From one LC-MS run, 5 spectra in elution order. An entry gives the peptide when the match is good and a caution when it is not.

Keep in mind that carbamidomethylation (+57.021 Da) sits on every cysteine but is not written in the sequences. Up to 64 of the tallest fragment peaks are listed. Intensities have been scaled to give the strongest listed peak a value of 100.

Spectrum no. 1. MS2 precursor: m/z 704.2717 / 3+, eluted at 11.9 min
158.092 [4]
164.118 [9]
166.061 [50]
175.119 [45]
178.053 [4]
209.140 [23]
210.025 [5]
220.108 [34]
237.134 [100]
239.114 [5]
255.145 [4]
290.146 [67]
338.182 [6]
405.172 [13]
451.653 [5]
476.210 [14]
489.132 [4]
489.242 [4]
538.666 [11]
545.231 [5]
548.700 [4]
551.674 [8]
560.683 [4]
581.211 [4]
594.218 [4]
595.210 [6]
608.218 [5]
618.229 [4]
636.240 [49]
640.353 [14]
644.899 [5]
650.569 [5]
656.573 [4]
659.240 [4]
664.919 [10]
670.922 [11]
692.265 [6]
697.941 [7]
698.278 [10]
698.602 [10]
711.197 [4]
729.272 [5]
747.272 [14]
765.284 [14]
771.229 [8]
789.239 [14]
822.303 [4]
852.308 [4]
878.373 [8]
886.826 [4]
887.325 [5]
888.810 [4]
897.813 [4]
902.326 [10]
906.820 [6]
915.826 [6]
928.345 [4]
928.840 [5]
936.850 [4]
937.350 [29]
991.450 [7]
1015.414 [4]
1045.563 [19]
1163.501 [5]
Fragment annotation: 175.119 -> y1+ +R, 290.146 -> y2+ +D, 405.172 -> y3+ +D, 476.210 -> y4+ +A, 636.240 -> y5+ +C, 765.284 -> y6+ +E, 878.373 -> y7+ +L, 991.450 -> y8+ +L, 1163.501 -> y10+ +GD, 237.134 -> b2+ +VH, 338.182 -> b3+ +T, 560.683 -> b9++, 158.092 -> y1-NH3+, 618.229 -> y5-H2O+, 747.272 -> y6-H2O+, 545.231 -> y9-NH3++, 928.840 -> y15-H2O++, 551.674 -> b9-H2O++, 608.218 -> b10-H2O++, 729.272 -> b12-H2O++, 902.326 -> b15-H2O++, 209.140 -> a2+, 239.114 -> int(HT)
Sequence: VHTECCHGDLLECADDR + an aluminium ion in place of three protons (+23.958 Da) (site open) (probable, 90%)

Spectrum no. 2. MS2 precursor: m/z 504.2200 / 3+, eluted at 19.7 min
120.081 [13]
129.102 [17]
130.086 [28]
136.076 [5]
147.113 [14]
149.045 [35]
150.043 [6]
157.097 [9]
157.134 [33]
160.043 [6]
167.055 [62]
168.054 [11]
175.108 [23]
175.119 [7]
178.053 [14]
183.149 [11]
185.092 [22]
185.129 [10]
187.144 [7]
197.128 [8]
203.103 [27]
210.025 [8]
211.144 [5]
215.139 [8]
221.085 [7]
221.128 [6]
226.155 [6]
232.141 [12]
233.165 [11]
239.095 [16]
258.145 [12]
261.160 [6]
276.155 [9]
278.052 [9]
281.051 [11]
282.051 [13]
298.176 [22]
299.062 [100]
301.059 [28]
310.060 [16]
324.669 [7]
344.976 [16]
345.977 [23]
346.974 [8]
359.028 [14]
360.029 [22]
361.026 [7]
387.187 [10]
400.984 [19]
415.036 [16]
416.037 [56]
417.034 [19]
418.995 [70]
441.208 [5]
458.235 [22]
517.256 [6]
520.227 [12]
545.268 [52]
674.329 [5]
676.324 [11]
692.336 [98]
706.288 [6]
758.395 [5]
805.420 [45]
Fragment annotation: 147.113 -> y1+ +K, 276.155 -> y2+ +E, 203.103 -> y3++ +E, 520.227 -> y4+ +D, 706.288 -> y6+ +GE, 185.129 -> b2+ +AL, 676.324 -> b6+, 129.102 -> y1-H2O+, 130.086 -> y1-NH3+, 258.145 -> y2-H2O+, 387.187 -> y3-H2O+, 157.134 -> a2+
Sequence: ALQPLEEGEDEEK plus an aluminium ion in place of three protons (+23.958 Da), site not determined (uncertain, 40%)

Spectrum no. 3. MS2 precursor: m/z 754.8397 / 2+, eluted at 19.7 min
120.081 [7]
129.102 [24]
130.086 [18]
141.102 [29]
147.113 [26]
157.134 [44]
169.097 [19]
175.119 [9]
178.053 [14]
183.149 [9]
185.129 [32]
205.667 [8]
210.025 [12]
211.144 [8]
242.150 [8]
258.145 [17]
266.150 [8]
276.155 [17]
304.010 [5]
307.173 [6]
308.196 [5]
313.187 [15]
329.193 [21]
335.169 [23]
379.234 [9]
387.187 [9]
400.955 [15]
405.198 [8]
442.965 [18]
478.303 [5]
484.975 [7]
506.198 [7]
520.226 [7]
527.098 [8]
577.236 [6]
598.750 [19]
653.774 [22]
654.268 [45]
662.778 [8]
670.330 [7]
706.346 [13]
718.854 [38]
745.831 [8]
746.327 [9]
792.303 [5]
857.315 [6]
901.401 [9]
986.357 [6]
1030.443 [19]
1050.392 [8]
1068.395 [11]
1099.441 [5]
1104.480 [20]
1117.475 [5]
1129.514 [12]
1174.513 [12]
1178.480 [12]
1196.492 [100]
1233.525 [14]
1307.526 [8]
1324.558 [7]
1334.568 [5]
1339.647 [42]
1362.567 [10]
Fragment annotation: 147.113 -> y1+ +K, 276.155 -> y2+ +E, 405.198 -> y3+ +E, 520.226 -> y4+ +D, 857.315 -> y7+ +E[Cation:Na]GE, 986.357 -> y8+ +E, 1099.441 -> y9+ +L, 1196.492 -> y10+ +P, 598.750 -> y10++, 1324.558 -> y11+ +Q, 662.778 -> y11++, 185.129 -> b2+ +AL, 313.187 -> b3+ +Q, 1104.480 -> b10+, 1233.525 -> b11+ +E, 1362.567 -> b12+ +E, 129.102 -> y1-H2O+, 130.086 -> y1-NH3+, 258.145 -> y2-H2O+, 387.187 -> y3-H2O+, 1178.480 -> y10-H2O+, 1307.526 -> y11-NH3+, 653.774 -> y11-H2O++, 654.268 -> y11-NH3++, 157.134 -> a2+, 1334.568 -> a12+, 745.831 -> precursor-H2O++, 746.327 -> precursor-NH3++, 183.149 -> int(PL-CO), 211.144 -> int(PL), 242.150 -> int(LQ)
Sequence: ALQPLEEGEDEEK plus a sodium ion in place of a proton (+21.982 Da), site not determined (probable, 90%)

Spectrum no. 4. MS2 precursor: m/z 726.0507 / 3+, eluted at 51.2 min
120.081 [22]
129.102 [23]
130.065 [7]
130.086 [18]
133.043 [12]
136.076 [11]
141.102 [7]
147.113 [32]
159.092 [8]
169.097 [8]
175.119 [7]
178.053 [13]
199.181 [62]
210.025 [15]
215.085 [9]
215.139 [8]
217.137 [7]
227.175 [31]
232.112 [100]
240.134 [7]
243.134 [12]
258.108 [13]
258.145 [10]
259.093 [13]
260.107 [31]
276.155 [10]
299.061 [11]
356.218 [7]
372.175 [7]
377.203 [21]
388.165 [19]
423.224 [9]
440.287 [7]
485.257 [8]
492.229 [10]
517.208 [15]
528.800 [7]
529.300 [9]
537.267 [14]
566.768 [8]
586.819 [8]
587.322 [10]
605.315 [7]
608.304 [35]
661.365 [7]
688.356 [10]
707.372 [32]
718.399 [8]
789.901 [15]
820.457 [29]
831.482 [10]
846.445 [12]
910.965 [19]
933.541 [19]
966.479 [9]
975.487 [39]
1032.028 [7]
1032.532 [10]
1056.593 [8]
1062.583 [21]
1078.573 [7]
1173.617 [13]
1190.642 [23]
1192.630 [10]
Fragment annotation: 147.113 -> y1+ +K, 276.155 -> y2+ +E, 377.203 -> y3+ +T, 492.229 -> y4+ +D, 605.315 -> y5+ +I, 718.399 -> y6+ +I, 831.482 -> y7+ +L, 1056.593 -> y9+ +PQ, 528.800 -> y9++, 789.901 -> y13++, 846.445 -> y14++ +I, 910.965 -> y15++ +E, 975.487 -> y16++ +E, 1032.028 -> y17++ +L, 688.356 -> y17+++, 227.175 -> b2+ +LL, 356.218 -> b3+ +E, 485.257 -> b4+ +E, 129.102 -> y1-H2O+, 130.086 -> y1-NH3+, 258.145 -> y2-H2O+, 966.479 -> y16-H2O++, 199.181 -> a2+, 372.175 -> int(LEE), 529.300 -> y9++ iso1, 1032.532 -> y17++ iso1
Sequence: LLEEIEEKNPQLIIDTEK and a sodium ion in place of a proton (+21.982 Da), position not fixed by the fragments (probable, 90%)

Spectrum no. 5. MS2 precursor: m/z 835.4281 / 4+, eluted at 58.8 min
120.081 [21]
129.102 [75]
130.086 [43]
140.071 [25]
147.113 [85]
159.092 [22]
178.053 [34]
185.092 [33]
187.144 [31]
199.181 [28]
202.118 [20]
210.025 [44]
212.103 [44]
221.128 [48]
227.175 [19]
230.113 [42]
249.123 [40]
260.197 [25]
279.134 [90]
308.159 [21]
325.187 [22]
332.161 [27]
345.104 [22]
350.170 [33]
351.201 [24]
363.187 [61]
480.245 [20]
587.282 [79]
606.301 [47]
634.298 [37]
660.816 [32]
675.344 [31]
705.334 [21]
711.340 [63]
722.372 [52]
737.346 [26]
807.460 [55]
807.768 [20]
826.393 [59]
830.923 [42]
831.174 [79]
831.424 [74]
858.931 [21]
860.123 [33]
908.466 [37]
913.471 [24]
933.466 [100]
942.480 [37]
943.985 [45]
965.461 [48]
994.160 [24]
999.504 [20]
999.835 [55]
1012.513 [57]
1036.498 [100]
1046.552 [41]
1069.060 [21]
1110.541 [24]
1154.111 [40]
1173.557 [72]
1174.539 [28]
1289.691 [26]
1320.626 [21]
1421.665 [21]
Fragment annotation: 147.113 -> y1+ +K, 260.197 -> y2+ +L, 933.466 -> y9+, 1046.552 -> y10+ +L, 858.931 -> y16++, 908.466 -> y17++ +V, 943.985 -> y18++ +A, 1012.513 -> y19++ +H, 675.344 -> y19+++, 1069.060 -> y20++ +I, 1154.111 -> y22++ +GL, 860.123 -> y25+++ +GTI, 913.471 -> y26+++ +C, 942.480 -> y27+++ +S, 999.504 -> y29+++ +GN, 230.113 -> b2+ +QT, 129.102 -> y1-H2O+, 130.086 -> y1-NH3+, 212.103 -> b2-H2O+, 325.187 -> b3-H2O+, 202.118 -> a2+, 830.923 -> precursor-H2O++++, 831.174 -> precursor-NH3++++, 120.081 -> imm(F), 831.424 -> precursor-NH3++++ iso1, 999.835 -> y29+++ iso1
Sequence: QTIGNSCGTIGLIHAVANNQDKLGFED[Dehydrated]GSVLK (outside chance, 35%); QTIGNSCGTIGLIHAVANNQDKLGFE[Dehydrated]DGSVLK (outside chance, 25%); QTIGNSCGTIGLIHAVANNQDKLGFEDGS[Dehydrated]VLK (outside chance, 25%)
Positional isomers that this scan does not fully resolve.

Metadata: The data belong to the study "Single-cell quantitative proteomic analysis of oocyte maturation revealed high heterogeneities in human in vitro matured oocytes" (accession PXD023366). The sample derives from Homo sapiens. Single oocytes lysed in RapiGest, reduced with DTT, alkylated with iodoacetamide, digested with trypsin, desalted on StageTips; label-free LC-MS/MS on a Q Exactive HF. Conditions of this sample: material: oocyte (single cell); time: germinal vesicle stage; treatment: none (immature). Protease: trypsin. Tandem mass spectra were obtained on Q Exactive HF by means of HCD fragmentation.